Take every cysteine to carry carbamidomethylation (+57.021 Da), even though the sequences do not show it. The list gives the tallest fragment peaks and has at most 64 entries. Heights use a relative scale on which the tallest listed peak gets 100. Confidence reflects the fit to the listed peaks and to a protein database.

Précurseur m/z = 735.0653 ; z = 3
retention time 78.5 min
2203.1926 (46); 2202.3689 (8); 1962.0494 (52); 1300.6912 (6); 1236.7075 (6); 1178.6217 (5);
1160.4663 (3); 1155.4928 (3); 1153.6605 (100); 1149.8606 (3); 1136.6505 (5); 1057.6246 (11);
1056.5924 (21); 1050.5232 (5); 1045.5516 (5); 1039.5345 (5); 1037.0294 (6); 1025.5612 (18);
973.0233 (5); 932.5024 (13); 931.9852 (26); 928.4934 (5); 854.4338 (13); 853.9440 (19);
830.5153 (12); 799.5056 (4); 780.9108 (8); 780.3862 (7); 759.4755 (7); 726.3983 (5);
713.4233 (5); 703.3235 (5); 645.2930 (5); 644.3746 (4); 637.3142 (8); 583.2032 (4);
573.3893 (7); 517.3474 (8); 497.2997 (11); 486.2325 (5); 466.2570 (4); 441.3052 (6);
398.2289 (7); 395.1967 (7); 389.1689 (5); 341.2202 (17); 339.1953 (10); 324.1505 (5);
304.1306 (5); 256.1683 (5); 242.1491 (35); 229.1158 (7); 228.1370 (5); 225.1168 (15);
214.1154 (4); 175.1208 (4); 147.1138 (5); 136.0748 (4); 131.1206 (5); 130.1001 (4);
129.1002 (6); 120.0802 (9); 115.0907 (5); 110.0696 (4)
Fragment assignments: 147.11 (y1) | 517.35 (y4) | 759.48 (y6) | 830.52 (y7) | 1056.59 (y9) | 1153.66 (y10) | 1300.69 (y11) | 853.94 (y15++) | 931.99 (y17++) | 1962.05 (y18) | 1045.55 (y19++) | 242.15 (b2) | 341.22 (b3) | 497.30 (b5) | 644.37 (b6) | 1050.52 (b10) | 1136.65 (y10-NH3) | 973.02 (y18-NH3++) | 1037.03 (y19-NH3++) | 2203.19 (precursor) | 256.17 (int. VGV) | 120.08 (imm F)
Candidates, best first:
1. IQVGVFSATM[+15.9949]PPEALEITRK (secure, 99%)
Explained intensity: 61%; Bond coverage: 12 of 19; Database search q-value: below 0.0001; Observed mass: 2202.174 Da; Residues the ladder does not order: G4-V5, S7-T9, P12-E13, L15-E16, I17-R19

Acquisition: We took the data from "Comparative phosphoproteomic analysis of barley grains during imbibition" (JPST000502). Experimental condition: organism: Hordeum vulgare; strain: Golden Promise; material: embryo; extract: phosphopeptide enrichment (HAMMOC, titania). enzyme=trypsin. MS instrument: TripleTOF 5600.